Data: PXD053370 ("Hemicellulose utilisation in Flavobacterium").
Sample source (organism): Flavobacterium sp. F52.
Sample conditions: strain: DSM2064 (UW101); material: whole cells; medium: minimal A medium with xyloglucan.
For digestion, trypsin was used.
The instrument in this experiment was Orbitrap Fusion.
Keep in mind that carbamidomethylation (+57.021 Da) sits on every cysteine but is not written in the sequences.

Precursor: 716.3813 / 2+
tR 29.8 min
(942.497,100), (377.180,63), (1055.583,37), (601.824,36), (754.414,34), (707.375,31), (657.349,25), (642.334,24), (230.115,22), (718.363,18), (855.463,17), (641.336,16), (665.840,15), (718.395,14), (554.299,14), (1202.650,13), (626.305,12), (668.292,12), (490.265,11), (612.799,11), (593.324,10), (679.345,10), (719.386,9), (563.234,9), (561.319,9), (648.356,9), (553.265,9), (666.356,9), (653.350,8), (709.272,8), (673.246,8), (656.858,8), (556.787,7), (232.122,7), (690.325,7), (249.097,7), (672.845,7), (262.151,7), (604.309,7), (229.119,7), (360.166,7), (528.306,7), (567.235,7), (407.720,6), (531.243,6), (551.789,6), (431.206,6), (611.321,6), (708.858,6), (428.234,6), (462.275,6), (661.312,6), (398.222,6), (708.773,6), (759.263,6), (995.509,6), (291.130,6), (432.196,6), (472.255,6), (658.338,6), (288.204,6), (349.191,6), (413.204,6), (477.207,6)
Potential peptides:
- TQFISTISHELR [99%]
PTMs: none
Elemental formula: C63H102N18O20
Theoretical neutral mass: 1430.7518 Da
Precursor error: -2.6 ppm
Intensity explained: 57%
Backbone bonds with an ion: 8 of 11
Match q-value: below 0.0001
Labelled peaks:
(942.497,100) <y8>, (377.180,63) <b3>, (1055.583,37) <y9>, (601.824,36) <y10(2+)>, (754.414,34) <y6>, (707.375,31) <precursor-18(2+)>, (657.349,25) <y11-17(2+)>, (642.334,24) <?>, (230.115,22) <b2>, (718.363,18) <?>, (855.463,17) <y7>, (641.336,16) <y5>, (665.840,15) <?>, (718.395,14) <?>, (554.299,14) <y4>, (1202.650,13) <y10>, (626.305,12) <?>, (668.292,12) <?>, (490.265,11) <b4>, (612.799,11) <?>, (593.324,10) <y10-17(2+)>, (679.345,10) <?>, (719.386,9) <?>, (563.234,9) <?>, (561.319,9) <?>, (648.356,9) <?>, (553.265,9) <?>, (666.356,9) <?>, (653.350,8) <?>, (709.272,8) <?>, (673.246,8) <?>, (656.858,8) <y11-18(2+)>, (556.787,7) <?>, (232.122,7) <?>, (690.325,7) <?>, (249.097,7) <?>, (672.845,7) <?>, (262.151,7) <?>, (604.309,7) <?>, (229.119,7) <?>, (360.166,7) <?>, (528.306,7) <y9(2+)>, (567.235,7) <?>, (407.720,6) <?>, (531.243,6) <?>, (551.789,6) <?>, (431.206,6) <?>, (611.321,6) <?>, (708.858,6) <?>, (428.234,6) <y7(2+)>, (462.275,6) <?>, (661.312,6) <b6-17>, (398.222,6) <?>, (708.773,6) <?>, (759.263,6) <?>, (995.509,6) <?>, (291.130,6) <?>, (432.196,6) <?>, (472.255,6) <b4-18>, (658.338,6) <?>, (288.204,6) <y2>, (349.191,6) <a3>, (413.204,6) <?>, (477.207,6) <?>